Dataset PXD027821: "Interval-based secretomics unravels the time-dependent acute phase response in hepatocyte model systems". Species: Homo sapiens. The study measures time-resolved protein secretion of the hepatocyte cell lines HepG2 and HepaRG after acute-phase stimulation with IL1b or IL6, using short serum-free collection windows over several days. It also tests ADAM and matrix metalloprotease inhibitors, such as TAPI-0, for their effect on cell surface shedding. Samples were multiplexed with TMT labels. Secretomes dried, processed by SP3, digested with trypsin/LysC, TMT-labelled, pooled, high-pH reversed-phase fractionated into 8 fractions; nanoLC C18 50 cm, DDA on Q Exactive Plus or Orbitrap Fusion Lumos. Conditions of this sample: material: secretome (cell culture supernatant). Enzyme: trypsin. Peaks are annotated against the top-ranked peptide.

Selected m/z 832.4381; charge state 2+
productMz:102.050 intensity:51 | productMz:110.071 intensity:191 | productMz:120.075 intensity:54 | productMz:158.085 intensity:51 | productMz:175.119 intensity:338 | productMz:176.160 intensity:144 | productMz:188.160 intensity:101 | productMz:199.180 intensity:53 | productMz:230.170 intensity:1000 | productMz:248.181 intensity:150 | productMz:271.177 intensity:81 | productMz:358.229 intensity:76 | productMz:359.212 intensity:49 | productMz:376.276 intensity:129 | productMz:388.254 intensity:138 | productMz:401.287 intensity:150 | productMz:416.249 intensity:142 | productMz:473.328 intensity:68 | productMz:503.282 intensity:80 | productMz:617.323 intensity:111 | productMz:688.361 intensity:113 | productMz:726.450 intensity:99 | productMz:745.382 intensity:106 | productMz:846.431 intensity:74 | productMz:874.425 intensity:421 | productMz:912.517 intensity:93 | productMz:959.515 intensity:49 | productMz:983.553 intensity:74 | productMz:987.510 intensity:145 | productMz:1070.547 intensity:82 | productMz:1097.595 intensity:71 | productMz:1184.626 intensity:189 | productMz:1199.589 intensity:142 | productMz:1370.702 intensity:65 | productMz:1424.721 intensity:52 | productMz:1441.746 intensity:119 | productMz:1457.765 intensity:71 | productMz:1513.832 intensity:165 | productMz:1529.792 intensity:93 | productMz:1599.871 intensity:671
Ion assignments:
  175.119 y1 +R
  401.287 y3 +LI
  416.249 b1 +[TMT6plex]-W
  503.282 b2 +S
  617.323 b3 +N
  688.361 b4 +A
  745.382 b5 +G
  874.425 b6 +E
  987.510 b7 +L
  271.177 y2-NH3
  726.450 y6-CH4SO
  912.517 y8-CH4SO
  983.553 y9-CH4SO
  1097.595 y10-CH4SO
  1184.626 y11-CH4SO
  1070.547 b8-CH4SO
  1199.589 b9-CH4SO
  388.254 a1
  846.431 a6
  959.515 a7
  230.170 whole tag
Candidates, best first:
  [TMT6plex]-WSNAGELM[Oxidation]ELIR	99%
Calculated mass: 1662.8602 Da
Precursor error: +0.8 ppm
Share of listed intensity explained: 61%
Bond coverage: 9 of 11
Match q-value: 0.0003
Protein: Translation initiation factor eIF2B subunit beta (EIF2B2, P49770)
Protein positions: 51-62
Protein's organism: Homo sapiens
Neutral mass: 1662.862 Da
Stretches of unproven order: M8-E9